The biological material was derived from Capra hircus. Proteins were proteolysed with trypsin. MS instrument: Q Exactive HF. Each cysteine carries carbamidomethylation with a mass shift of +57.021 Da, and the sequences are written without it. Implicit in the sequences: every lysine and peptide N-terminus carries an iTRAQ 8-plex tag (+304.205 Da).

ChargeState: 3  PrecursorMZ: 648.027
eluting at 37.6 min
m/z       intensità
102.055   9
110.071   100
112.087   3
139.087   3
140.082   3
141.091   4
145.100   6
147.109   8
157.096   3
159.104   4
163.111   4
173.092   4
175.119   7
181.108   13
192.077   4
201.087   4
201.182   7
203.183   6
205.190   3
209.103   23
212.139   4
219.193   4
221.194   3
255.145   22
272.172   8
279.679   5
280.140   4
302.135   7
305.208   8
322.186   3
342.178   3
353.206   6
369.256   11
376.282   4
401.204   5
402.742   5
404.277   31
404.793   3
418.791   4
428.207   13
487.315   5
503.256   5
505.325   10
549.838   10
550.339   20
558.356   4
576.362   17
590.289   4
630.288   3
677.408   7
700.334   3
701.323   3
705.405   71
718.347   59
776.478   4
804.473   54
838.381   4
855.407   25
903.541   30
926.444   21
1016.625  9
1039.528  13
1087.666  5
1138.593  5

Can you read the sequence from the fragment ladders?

The precursor, m/z 648.027 with charge state 3+, has neutral mass 1941.059 Da.

In the y series, reading runs from the C-terminus and begins at water plus a proton (19.018):
y1 175.119: +156.101 = R
y2 272.172: +97.053 = P
y ion 503.256: +231.084 = a gap (could be A + C(+57.02), in either order)
y ion 590.289: +87.033 = S
y ion 718.347: +128.058 = a gap (could be Q, or A + G, in either order)
y ion 855.407: +137.060 = H
y ion 926.444: +71.037 = A
y ion 1039.528: +113.084 = L/I
y ion 1138.593: +99.065 = V
Last y -> MH+ (whole peptide): 803.47 = a gap (residues unknown)

b series (read from the N-terminus; start 1.007, a proton):
b1 404.277: +403.270 = V with the terminal +304.21
b2 505.325: +101.048 = T
b3 576.362: +71.037 = A
b4 705.405: +129.043 = E
b5 804.473: +99.068 = V
b6 903.541: +99.068 = V
b7 1016.625: +113.084 = L/I
b8 1087.666: +71.041 = A

Result: VTAEVVLAH[128.058 Da]S[231.084 Da]PR, incomplete where a mass is shown. Leu and Ile weigh the same, so both are written L.

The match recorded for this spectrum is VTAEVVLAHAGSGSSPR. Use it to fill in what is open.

128.058: AG, 128.059 by calculation
231.084: GSS, 231.086 by calculation
Total: 1941.059 Da calculated, 1941.059 Da from the precursor.

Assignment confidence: confident, 99%
What each peak is:
  110.07 imm H
  705.41 b4
  718.35 y8
  804.47 b5
  404.28 b1
  903.54 b6
  855.41 y9
  209.10 AH internal
  255.15 y2-NH3
  926.44 y10
  576.36 b3
  1039.53 y11
  181.11 AH-CO internal
  428.21 y9^2
  505.33 b2
  102.06 imm E
  1016.63 b7
  272.17 y2
  677.41 a4
  175.12 y1
  302.14 TAE internal
  503.26 y5
  1138.59 y12
  401.20 TAEV internal
  1087.67 b8
  487.32 b2-H2O
  590.29 y6
  201.09 AE internal
  776.48 a5
  558.36 b3-H2O
  280.14 AHA internal
  376.28 a1
  838.38 y9-NH3
  173.09 TA internal
  701.32 y8-NH3
  322.19 LAH internal
  342.18 y3-NH3
  700.33 y8-H2O
  630.29 y7-NH3
  112.09 imm R-NH3